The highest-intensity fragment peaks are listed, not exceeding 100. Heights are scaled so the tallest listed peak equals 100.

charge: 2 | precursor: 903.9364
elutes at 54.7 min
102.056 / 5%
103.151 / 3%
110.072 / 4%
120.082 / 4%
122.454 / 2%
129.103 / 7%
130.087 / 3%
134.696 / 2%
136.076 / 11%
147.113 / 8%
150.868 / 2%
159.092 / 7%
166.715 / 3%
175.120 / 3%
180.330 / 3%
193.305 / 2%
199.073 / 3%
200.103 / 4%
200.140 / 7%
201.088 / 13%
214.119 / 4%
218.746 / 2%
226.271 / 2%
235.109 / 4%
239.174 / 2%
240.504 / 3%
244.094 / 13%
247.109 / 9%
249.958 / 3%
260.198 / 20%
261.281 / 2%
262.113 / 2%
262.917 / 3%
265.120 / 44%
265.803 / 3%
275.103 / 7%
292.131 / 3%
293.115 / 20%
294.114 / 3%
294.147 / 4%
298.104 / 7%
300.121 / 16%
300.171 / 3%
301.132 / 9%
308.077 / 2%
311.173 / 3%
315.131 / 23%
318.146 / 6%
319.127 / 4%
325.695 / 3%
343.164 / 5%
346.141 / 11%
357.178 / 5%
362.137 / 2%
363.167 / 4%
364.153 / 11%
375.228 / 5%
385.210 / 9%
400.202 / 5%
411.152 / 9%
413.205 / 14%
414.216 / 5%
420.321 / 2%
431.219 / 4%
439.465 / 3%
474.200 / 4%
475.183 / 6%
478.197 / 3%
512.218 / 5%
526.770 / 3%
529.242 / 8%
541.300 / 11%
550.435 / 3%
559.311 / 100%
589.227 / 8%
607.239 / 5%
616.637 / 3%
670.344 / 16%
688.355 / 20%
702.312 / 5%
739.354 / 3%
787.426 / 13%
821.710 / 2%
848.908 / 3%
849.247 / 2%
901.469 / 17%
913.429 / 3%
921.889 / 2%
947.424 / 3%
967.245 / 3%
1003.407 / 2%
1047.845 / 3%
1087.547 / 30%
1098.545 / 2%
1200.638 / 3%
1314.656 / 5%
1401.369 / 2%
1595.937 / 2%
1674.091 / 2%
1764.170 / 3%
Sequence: EYAQN(deam)IWNVEPSDLK, 0.50 / EYAQ(deam)NIWNVEPSDLK, 0.50
Same sequence; the site is what is uncertain.
Measured neutral mass: 1805.858 Da
Peak annotations (best match): 102.056 a1, 129.103 y1-H2O, 130.087 y1-NH3, 136.076 imm Y, 147.113 y1, 159.092 imm W, 200.103 AQ internal, 214.119 NV internal, 235.109 YA internal, 244.094 QN(deam) internal, 260.198 y2, 265.120 a2, 275.103 b2-H2O, 293.115 b2, 300.121 PSD internal, 300.171 IW internal, 301.132 WN internal, 315.131 AQN(deam) internal, 343.164 NVE internal, 346.141 b3-H2O, 357.178 QN(deam)I internal, 363.167 YAQ internal, 364.153 b3, 375.228 y3, 385.210 y7-H2O++, 400.202 WNV internal, 413.205 VEPS internal, 414.216 IWN internal, 474.200 b4-H2O, 475.183 b4-NH3, 478.197 YAQN(deam) internal, 529.242 N(deam)IWN internal, 541.300 y5-H2O, 559.311 y5, 589.227 b5-H2O, 607.239 b5, 670.344 y6-H2O, 688.355 y6, 702.312 b6-H2O, 787.426 y7, 901.469 y8, 1087.547 y9, 1200.638 y10

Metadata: The sample is from Homo sapiens. Conditions of this sample: clinical group: histologically normal; time: adult; material: liver; extract: basic reversed-phase peptide fractionation; method: basic reversed-phase fractionation, LTQ Orbitrap Velos; fraction: 03. Enzymatic digestion was performed using trypsin. Peptides were fragmented with HCD.